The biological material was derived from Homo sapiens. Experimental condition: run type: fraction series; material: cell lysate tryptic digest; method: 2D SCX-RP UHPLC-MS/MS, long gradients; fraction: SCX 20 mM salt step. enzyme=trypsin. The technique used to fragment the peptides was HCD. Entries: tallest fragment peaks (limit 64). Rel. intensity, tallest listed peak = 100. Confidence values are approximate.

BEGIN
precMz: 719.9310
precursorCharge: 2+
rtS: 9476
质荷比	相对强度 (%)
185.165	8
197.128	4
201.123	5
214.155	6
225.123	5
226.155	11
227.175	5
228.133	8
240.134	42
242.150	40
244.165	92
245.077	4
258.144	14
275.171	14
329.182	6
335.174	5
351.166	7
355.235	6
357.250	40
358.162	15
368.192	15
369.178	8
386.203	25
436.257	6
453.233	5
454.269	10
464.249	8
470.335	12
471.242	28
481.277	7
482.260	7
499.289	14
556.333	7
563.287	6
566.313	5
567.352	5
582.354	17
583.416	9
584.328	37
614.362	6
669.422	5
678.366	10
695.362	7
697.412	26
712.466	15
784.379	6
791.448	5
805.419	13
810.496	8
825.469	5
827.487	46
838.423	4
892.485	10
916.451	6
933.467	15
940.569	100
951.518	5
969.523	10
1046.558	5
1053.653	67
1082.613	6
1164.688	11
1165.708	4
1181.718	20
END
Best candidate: GSLQILDQ[Deamidated]LLLPK
Certainty: confident
Modifications: deamidation on Q8
Molecular formula: C66H115N15O20
Monoisotopic mass: 1437.8443 Da
Precursor mass error: +2.2 ppm
Source protein: Methylthioribose-1-phosphate isomerase (MRI1, Q9BV20)
Measured neutral mass: 1437.847 Da
Peaks accounted for:
244.17	y2
357.25	y3
470.34	y4
583.42	y5
712.47	y6
827.49	y7
940.57	y8
1053.65	y9
1181.72	y10
258.14	b3
386.20	b4
499.29	b5
969.52	b9
1082.61	b10
226.16	y2-H2O
1164.69	y10-NH3
582.35	y10-H2O++
240.13	b3-H2O
368.19	b4-H2O
369.18	b4-NH3
481.28	b5-H2O
482.26	b5-NH3
838.42	b8-H2O
951.52	b9-H2O
201.12	int SL
214.16	int LQ-CO
227.18	int IL
242.15	int LQ
245.08	int DQ[Deamidated]
329.18	int SLQ
355.24	int LQI
358.16	int LDQ[Deamidated]
471.24	int ILDQ[Deamidated]